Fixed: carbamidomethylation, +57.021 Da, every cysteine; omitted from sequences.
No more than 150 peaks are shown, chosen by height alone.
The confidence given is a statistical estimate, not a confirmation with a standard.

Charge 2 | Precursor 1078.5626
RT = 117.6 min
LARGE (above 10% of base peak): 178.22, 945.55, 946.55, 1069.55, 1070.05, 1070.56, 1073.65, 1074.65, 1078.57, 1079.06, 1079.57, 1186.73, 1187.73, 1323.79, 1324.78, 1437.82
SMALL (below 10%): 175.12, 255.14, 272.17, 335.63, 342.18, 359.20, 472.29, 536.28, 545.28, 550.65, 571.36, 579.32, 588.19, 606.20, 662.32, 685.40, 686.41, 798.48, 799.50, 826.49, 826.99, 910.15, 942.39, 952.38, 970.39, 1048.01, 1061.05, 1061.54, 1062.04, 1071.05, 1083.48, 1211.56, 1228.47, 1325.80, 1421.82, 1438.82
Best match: EMEDTLNHLKFLNVLSPR
Confidence: very strong, 99%
Mods: none
Elemental formula: C95H154N26O29S
Calculated mass: 2155.1096 Da
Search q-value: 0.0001
Observed mass: 2155.111 Da
Fragment assignments:
m/z 1070.05: precursor-NH3²⁺
m/z 1070.56: precursor-NH3²⁺ 13C
m/z 1073.65: y9
m/z 945.55: y8
m/z 1186.73: y10
m/z 1069.55: precursor-H2O²⁺
m/z 1074.65: y9 13C
m/z 1323.79: y11
m/z 1437.82: y12
m/z 1324.78: y11 13C
m/z 1187.73: y10 13C
m/z 946.55: y8 13C
m/z 1438.82: y12 13C
m/z 272.17: y2
m/z 970.39: b8
m/z 359.20: y3
m/z 826.49: y14²⁺
m/z 1071.05: precursor-NH3²⁺ 13C2
m/z 798.48: y7
m/z 826.99: y14²⁺ 13C
m/z 685.40: y6
m/z 472.29: y4
m/z 588.19: b5-H2O
m/z 1083.48: b9
m/z 952.38: b8-H2O
m/z 1211.56: b10
m/z 686.41: y6 13C
m/z 175.12: y1
m/z 255.14: y2-NH3
m/z 571.36: y5
m/z 606.20: b5
m/z 1325.80: y11 13C2
m/z 342.18: y3-NH3

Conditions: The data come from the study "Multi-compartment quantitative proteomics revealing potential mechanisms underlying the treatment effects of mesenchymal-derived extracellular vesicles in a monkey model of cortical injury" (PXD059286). Species: Macaca mulatta. Sample conditions: material: depleted plasma; health: cortical injury of primary motor cortex; time: 14 days after injury (before second infusion). Cleaved with trypsin. The measurements used Orbitrap Fusion Lumos as the mass spectrometer and HCD for fragmentation.